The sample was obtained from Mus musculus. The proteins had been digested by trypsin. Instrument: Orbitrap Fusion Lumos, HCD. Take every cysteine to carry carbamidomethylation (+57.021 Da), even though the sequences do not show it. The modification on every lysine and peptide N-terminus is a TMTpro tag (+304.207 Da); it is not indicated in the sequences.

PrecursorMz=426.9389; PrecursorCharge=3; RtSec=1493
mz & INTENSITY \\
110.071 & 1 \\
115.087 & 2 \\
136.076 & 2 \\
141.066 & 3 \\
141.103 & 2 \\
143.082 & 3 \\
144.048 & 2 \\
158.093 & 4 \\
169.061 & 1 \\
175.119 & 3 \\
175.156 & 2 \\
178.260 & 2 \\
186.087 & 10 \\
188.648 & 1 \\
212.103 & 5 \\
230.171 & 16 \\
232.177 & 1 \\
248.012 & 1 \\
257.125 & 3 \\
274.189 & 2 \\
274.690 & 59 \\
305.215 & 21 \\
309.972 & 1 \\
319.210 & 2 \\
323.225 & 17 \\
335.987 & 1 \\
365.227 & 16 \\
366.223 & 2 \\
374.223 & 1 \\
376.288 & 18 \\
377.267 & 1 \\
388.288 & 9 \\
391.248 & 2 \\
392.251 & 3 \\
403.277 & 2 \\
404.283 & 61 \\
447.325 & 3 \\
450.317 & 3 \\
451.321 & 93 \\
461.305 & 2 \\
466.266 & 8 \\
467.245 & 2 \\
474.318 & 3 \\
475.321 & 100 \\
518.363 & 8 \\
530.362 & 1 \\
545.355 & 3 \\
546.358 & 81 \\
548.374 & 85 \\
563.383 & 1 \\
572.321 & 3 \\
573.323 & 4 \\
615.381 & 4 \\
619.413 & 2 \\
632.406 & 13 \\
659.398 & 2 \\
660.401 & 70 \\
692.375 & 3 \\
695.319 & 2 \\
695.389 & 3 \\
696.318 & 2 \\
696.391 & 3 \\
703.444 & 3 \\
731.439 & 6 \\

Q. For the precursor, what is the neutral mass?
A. A neutral mass of 1277.795 Da follows from (m/z − 1.00728) × 3.

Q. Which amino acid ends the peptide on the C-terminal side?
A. That is lysine (K).

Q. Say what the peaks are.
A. {"451.32": "y1 +K", "548.37": "y2 +P", "274.69": "y2^2+", "619.41": "y3 +A", "404.28": "b1 +V", "475.32": "b2 +A", "546.36": "b3 +A", "660.40": "b4 +N", "731.44": "b5 +A", "530.36": "y2-H2O", "376.29": "a1", "447.33": "a2", "518.36": "a3", "632.41": "a4", "703.44": "a5", "115.09": "internal-AA-CO", "143.08": "internal-AA", "158.09": "internal-AN-CO", "186.09": "internal-AN", "257.13": "internal-AAN", "305.22": "whole tag"}

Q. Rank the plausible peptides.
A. VAANAPK (99%)

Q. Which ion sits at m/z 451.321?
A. The peak at m/z 451.321 is the ion y1, which here means the last residue (K), charge 1+.

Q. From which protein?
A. Clathrin heavy chain 1 (Cltc, Q68FD5), residues 383 to 389; number of other genes with the same peptide: 1.

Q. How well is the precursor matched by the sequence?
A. Calculation gives m/z 426.9390, hence an error of -0.3 ppm.

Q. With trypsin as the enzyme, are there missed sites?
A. Zero.